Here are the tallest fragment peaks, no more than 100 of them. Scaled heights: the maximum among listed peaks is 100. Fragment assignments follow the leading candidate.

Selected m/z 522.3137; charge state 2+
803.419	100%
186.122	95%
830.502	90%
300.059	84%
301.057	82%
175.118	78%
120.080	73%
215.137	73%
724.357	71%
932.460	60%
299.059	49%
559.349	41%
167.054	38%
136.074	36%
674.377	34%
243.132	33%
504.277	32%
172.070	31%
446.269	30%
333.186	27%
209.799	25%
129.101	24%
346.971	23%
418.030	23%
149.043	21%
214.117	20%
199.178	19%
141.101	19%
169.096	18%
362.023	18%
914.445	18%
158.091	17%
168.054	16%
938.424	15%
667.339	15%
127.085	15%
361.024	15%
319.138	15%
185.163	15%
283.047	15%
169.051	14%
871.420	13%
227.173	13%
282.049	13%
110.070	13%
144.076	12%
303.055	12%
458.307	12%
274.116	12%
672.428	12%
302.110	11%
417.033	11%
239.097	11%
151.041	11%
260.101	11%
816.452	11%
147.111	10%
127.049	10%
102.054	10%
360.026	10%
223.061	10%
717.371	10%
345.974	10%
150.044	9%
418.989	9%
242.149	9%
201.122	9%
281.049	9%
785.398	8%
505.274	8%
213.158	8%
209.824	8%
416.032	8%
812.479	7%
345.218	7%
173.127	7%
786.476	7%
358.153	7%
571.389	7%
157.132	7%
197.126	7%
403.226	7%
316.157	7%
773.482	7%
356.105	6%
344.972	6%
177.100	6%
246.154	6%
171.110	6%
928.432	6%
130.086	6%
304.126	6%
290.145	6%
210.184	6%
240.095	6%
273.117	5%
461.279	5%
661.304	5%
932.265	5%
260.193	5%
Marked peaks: 175.12 y1 +R | 246.15 y2 +A | 345.22 y3 +V | 458.31 y4 +L | 571.39 y5 +L | 672.43 y6 +T | 773.48 y7 +T | 830.50 y8 +G | 214.12 b2 +NV | 158.09 y1-NH3 | 186.12 a2
Interpretation: NVGTTLLVAR
Match probability: 0.99
Mods: none | Elemental formula: C45H82N14O14 | Explained intensity: 17% | Cleavages seen: 8 of 9 | Measured neutral mass: 1042.613 Da | Order not fixed by the main ion series: N1-V2
Likely also present: IEEDLLGTR/2 at m/z 523.28, with 243.13 b2 | 333.19 y3 | 446.27 y4 | 559.35 y5 | 674.38 y6 | 803.42 y7 | 932.46 y8

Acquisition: The proteins had been digested by trypsin. The measurements were made on Q Exactive HF-X.